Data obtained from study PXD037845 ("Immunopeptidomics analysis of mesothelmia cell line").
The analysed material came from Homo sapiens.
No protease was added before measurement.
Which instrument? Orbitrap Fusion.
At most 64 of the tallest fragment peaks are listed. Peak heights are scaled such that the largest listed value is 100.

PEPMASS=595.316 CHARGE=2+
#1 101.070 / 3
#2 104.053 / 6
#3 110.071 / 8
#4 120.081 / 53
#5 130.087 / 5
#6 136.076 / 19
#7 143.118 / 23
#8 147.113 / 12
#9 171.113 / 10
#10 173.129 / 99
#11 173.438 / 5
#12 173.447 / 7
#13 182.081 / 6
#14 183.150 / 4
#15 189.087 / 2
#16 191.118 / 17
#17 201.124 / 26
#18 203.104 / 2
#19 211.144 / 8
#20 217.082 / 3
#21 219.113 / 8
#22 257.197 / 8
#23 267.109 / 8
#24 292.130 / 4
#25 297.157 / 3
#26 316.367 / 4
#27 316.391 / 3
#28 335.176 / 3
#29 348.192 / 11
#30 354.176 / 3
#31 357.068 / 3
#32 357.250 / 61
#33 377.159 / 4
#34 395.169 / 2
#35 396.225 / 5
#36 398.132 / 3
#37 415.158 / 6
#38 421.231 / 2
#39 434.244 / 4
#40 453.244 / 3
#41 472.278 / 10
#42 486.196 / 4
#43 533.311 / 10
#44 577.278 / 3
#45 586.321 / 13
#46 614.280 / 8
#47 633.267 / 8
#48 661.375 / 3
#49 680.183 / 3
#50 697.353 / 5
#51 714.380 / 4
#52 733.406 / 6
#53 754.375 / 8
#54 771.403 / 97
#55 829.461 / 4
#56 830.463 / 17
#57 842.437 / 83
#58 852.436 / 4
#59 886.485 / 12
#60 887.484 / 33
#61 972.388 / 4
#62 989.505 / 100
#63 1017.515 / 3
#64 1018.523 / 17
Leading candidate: SIFAGQNDPLK
Confidence: 99%
Other candidates: none
Elemental formula: C53H84N14O17
Monoisotopic mass: 1188.6139 Da
Explained intensity: 68%
Organism: Homo sapiens
Order taken from the database: S1-I2, P9-L10
Ions assigned:
  101.070 imm(Q)
  120.081 imm(F)
  130.087 y1-17
  147.113 y1
  173.129 a2
  183.150 internal-PL-28
  191.118 internal-FA-28
  201.124 b2
  211.144 internal-PL
  219.113 internal-FA
  348.192 b3
  357.250 y3
  415.158 internal-GQND
  472.278 y4
  586.321 y5
  697.353 y6-17
  714.380 y6
  754.375 y7-17
  771.403 y7
  842.437 y8
  989.505 y9